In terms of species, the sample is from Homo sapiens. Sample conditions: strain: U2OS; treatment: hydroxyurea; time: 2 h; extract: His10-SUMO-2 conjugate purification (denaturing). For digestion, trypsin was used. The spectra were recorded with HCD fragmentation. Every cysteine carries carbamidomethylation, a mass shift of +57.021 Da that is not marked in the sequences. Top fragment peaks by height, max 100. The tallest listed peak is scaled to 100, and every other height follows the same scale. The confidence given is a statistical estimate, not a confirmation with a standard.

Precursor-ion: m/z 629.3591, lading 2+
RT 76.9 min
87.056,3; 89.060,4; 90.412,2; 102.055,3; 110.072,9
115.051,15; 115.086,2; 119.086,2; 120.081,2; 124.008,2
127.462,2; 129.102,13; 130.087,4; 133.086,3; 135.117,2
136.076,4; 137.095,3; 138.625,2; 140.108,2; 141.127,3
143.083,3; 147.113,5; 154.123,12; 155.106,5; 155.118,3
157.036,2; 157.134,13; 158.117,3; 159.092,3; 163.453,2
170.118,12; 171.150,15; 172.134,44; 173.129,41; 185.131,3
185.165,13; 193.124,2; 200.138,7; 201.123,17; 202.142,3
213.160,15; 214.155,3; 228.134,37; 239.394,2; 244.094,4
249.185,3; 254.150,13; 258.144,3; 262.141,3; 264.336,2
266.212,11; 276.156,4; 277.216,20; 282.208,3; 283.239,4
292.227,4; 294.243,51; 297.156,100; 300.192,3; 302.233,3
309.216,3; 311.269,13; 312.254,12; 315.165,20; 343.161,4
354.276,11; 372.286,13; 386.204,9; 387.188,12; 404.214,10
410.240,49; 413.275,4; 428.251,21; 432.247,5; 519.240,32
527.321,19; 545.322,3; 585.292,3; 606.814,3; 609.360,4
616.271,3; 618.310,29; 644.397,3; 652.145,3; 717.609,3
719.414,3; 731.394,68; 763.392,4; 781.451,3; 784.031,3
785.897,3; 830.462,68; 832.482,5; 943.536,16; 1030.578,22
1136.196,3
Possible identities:
1. [Carbamyl]-ALSLVIVDQEK (prob. 0.99)
PTMs: carbamylation on the N-terminus
Chemical formula: C55H96N14O19
Protein: Structure-specific endonuclease subunit EME1 (EME1, Q96AY2)
Residues: 358-368
Interpreted peaks:
147.113,y1
276.156,y2
404.214,y3
519.240,y4
618.310,y5
731.394,y6
830.462,y7
1030.578,y9
115.051,b1
228.134,b2
315.165,b3
428.251,b4
527.321,b5
129.102,y1-H2O
130.087,y1-NH3
258.144,y2-H2O
386.204,y3-H2O
387.188,y3-NH3
297.156,b3-H2O
410.240,b4-H2O
87.056,a1
200.138,a2
173.129,int(LS-CO)
185.165,int(LV-CO)
201.123,int(LS)
213.160,int(LV)
244.094,int(DQ)
300.192,int(SLV)
343.161,int(VDQ)
413.275,int(LSLV)
102.055,imm E